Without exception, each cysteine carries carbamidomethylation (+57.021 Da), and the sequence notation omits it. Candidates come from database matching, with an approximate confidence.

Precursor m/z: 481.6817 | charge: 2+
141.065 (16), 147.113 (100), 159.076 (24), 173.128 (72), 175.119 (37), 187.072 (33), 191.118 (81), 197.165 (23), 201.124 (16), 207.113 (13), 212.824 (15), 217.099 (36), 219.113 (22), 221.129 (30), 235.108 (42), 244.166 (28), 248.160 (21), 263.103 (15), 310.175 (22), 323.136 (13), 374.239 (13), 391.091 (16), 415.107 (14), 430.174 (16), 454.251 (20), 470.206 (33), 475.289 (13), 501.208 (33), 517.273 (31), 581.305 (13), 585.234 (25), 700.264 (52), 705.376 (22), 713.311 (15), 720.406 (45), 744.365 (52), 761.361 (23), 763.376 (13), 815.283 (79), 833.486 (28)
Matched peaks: 147.113 is y1 +K, 310.175 is y2 +Y, 470.206 is y3 +C, 585.234 is y4 +D, 700.264 is y5 +D, 815.283 is y6 +D, 263.103 is b2 +FD, 235.108 is a2, 391.091 is int DDC
Peptide call: FDDDCYK (confident, 99%)
Intensity explained: 32%
Cleavages seen: 6 of 6
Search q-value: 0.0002
From protein: Cytochrome P450 3A18 (Cyp3a18, Q64581)

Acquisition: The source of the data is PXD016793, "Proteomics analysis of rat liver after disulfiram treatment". organism=Rattus norvegicus. Sample details: strain: Sprague-Dawley; material: liver; treatment: none (standard diet alone); dose: 0 mg/kg body weight; medium: standard diet; time: 12 weeks. Cleavage enzyme: trypsin. Mass spectrometer Q Exactive, fragmentation HCD.